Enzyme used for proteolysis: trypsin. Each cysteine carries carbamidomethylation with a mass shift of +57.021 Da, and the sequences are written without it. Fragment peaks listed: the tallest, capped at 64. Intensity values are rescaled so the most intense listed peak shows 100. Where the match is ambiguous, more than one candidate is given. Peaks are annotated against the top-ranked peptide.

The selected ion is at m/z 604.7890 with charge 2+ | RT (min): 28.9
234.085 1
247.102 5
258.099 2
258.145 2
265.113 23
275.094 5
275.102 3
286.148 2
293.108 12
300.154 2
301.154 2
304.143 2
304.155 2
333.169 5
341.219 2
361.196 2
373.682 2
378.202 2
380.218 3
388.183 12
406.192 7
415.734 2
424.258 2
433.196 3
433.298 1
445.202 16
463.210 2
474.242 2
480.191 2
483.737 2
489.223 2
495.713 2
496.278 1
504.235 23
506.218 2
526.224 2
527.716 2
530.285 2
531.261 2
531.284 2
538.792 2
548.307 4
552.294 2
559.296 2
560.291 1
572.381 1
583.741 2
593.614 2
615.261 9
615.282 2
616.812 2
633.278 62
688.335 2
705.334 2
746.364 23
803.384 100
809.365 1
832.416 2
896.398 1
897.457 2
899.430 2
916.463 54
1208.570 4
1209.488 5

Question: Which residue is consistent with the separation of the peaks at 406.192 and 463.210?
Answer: Observed difference: 57.018. Matching residue: glycine (G). Residue mass: 57.021.

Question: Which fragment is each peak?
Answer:
ion	m/z
y2	304.155
y3	433.196
y4	504.235
y5	633.278
y6	746.364
y6^2+	373.682
y7	803.384
y8	916.463
b2	293.108
b3	406.192
b4	463.210
b6	705.334
y2-18	286.148
y5-18	615.282
y8-17	899.430
y9-18^2+	531.261
b2-18	275.102
b3-18	388.183
b4-18	445.202
a2	265.113
a3	378.202
precursor	1208.570
int GLE	300.154

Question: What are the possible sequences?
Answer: EYLGLEAEER [99%]

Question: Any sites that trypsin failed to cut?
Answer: No, none.

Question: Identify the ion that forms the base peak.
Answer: m/z: 803.384 | Ion: y7 | Description: the last 7 residues (GLEAEER), charge 1+